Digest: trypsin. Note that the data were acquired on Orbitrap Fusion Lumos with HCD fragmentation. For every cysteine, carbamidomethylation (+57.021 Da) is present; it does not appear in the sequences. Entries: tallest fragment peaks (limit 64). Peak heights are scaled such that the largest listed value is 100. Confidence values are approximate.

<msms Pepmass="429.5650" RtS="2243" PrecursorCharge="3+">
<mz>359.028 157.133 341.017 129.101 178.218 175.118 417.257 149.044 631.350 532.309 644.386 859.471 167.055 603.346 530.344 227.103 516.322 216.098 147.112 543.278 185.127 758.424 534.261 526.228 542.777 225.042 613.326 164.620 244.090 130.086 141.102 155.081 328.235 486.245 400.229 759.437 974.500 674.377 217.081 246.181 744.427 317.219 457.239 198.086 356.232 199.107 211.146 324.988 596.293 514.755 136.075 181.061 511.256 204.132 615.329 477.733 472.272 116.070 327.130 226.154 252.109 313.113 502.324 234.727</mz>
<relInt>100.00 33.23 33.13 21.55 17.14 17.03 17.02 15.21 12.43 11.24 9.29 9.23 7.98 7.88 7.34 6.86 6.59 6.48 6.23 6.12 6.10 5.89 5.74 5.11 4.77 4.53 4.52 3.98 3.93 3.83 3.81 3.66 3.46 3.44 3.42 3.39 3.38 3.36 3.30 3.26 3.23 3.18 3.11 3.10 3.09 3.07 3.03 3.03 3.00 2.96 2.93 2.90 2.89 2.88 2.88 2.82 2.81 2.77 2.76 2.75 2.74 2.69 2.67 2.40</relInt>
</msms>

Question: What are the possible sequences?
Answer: AIQDTNNLK[+114.0429]R, confident

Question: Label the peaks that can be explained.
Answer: y1 175.12, y2 417.26, y3 530.34, y4 644.39, y5 758.42, y6 859.47, y7 974.50, b2 185.13, y2-NH3 400.23, y8-H2O++ 542.78, b5-H2O 511.26, a2 157.13, y8-H2O++ iso1 543.28